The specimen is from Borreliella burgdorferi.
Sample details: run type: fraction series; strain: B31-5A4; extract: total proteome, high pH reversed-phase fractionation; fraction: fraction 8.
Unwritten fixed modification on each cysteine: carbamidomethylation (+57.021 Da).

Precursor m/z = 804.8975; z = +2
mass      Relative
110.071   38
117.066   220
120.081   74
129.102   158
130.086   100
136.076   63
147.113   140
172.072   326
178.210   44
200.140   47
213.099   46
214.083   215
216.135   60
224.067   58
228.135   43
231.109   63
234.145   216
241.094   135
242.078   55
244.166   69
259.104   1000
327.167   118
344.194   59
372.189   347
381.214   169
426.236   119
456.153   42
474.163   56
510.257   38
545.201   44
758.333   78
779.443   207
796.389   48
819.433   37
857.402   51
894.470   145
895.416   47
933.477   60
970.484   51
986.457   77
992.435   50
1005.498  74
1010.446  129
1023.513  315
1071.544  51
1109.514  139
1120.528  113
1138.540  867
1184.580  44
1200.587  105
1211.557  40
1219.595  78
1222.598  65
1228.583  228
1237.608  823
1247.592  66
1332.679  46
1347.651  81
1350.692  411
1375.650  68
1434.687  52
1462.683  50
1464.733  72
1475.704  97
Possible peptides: no peptide assigned
Observed mass: 1607.780 Da